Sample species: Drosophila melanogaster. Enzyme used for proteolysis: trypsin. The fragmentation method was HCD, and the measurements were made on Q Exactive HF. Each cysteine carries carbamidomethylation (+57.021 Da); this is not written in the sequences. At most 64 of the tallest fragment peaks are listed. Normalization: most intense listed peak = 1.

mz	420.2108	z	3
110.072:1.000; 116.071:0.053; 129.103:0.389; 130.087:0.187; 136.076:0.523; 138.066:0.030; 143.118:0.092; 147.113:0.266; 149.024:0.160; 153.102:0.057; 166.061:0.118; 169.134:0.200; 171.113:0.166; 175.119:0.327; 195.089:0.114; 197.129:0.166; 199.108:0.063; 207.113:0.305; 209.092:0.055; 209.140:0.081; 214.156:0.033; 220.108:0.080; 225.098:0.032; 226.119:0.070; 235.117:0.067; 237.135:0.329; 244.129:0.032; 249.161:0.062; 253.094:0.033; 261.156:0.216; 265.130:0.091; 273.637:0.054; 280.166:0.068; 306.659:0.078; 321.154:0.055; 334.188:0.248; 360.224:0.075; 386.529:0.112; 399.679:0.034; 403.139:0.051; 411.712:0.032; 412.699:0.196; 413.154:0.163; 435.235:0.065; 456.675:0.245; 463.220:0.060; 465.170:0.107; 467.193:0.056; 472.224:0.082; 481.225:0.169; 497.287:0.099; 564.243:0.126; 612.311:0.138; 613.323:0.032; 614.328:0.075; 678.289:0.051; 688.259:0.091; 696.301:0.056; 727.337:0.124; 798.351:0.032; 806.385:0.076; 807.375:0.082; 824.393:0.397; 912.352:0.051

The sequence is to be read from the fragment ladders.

At charge 3+, a precursor m/z of 420.2108 gives a neutral mass of 1257.611 Da.

y ladder as read from the C-terminus, with water plus a proton (19.018) as the base:
y1 147.113: +128.095 = K
y2 261.156: +114.043 = N
y3 360.224: +99.068 = V
y4 497.287: +137.063 = H
y5 612.311: +115.024 = D
y6 727.337: +115.026 = a mass that would fit D
y7 824.393: +97.056 = P
Taking the last y ion from MH+ leaves 434.22 = residues not identified by this step

Series: b; read from: N-terminus; start: a proton (1.007):
b2 199.108: +198.101 = a gap consistent with P + T
b4 435.235: +236.127 = a gap consistent with H + V

Result: <198.101><236.127>P<115.026>DHVNK, incomplete where a mass is shown.

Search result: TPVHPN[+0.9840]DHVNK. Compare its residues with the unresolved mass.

198.101 = TP (calculated 198.100)
236.127 = VH (calculated 236.127)
115.026 = N[+0.9840] (calculated 115.027)
Whole peptide: calculated 1257.610 Da, measured 1257.611.

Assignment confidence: very strong, 99%
Labelled peaks:
Imm-H	110.072
y1-H2O	129.103
y1-NH3	130.087
y1	147.113
int(PV-CO)	169.134
a2	171.113
int(PV)	197.129
b2	199.108
int(VH-CO)	209.140
int(DH-CO)	225.098
int(HP)	235.117
int(VH)	237.135
y2-NH3	244.129
int(DH)	253.094
y2	261.156
b3-H2O	280.166
y5 2+	306.659
y8 3+	321.154
int(PVH)	334.188
y3	360.224
y10 3+	386.529
y7 2+	412.699
b4	435.235
int(HPN[+0.9840]D)	465.170
int(N[+0.9840]DHV)	467.193
y8-H2O 2+	472.224
y8 2+	481.225
y4	497.287
int(PN[+0.9840]DHV)	564.243
y5	612.311
int(PN[+0.9840]DHVN)	678.289
y6	727.337
y7-H2O	806.385
y7	824.393